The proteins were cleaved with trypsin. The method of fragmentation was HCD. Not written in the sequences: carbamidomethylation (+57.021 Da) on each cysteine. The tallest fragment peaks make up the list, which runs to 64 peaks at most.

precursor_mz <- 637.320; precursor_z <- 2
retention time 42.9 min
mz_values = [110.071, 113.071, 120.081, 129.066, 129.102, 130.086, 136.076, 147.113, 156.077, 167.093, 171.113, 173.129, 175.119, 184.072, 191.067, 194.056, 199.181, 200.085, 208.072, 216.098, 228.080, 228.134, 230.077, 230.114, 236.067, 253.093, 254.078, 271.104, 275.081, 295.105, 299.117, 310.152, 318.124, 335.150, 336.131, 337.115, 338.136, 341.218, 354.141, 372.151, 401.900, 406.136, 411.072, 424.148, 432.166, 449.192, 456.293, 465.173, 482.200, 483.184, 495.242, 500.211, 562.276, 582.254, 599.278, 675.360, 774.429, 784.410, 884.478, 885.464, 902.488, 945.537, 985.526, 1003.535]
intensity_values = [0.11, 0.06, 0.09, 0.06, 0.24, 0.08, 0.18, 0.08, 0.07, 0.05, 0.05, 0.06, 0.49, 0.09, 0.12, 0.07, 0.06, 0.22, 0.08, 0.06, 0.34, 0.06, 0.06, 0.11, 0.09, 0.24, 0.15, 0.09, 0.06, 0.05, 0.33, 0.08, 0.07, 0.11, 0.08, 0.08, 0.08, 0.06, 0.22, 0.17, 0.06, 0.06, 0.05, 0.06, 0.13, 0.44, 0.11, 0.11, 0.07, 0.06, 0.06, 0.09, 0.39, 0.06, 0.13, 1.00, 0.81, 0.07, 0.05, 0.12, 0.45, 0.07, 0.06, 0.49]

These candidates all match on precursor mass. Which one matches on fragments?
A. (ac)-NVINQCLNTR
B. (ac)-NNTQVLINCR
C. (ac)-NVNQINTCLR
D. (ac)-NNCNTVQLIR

B, which is (ac)-NNTQVLINCR.

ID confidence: 99%
Marked peaks: a1 (129.07), y1 (175.12), internal NT (216.10), internal QV (228.13), internal TQ (230.11), b2-H2O (253.09), b2-NH3 (254.08), b2 (271.10), internal NC (275.08), y2-NH3 (318.12), y2 (335.15), internal QVL (341.22), b3-H2O (354.14), b3 (372.15), y3-NH3 (432.17), y3 (449.19), b4-H2O (482.20), b4-NH3 (483.18), b4 (500.21), y4 (562.28), b5-NH3 (582.25), b5 (599.28), y5 (675.36), y6 (774.43), y7-NH3 (885.46), y7 (902.49), y8-H2O (985.53), y8 (1003.54)